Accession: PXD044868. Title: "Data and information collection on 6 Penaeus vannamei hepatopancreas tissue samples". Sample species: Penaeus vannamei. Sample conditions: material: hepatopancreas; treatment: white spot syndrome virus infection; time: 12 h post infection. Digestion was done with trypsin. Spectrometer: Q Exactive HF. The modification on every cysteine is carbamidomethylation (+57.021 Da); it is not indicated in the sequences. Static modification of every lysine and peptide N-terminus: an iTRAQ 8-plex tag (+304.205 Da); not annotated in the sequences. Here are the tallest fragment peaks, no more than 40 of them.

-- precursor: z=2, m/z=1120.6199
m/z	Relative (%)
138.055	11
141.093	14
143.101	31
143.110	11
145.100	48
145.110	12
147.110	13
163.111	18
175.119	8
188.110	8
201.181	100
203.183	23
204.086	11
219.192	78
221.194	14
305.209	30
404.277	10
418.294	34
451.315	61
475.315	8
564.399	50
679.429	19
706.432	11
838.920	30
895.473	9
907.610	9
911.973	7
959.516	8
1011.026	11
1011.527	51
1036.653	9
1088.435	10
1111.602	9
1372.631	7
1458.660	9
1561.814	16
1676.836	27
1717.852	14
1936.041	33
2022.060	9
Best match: LGKECSYDDIK
Est. probability: 0.99
PTMs: only the fixed ones
Chemical formula: C77[13C]21H162N23[15N]3O30S
Monoisotopic mass: 2239.2286 Da
Explained intensity: 35%
Cleavages seen: 7 of 10
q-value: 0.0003
Measured neutral mass: 2239.225 Da
Ions assigned:
whole tag 305.209
b1 418.294
y1 451.315
b2 475.315
y2 564.399
y3 679.429
b9++ 838.920
b10++ 895.473
b3 907.610
y10++ 911.973
b4 1036.653
precursor-H2O++ 1111.602
b8 1561.814
b9 1676.836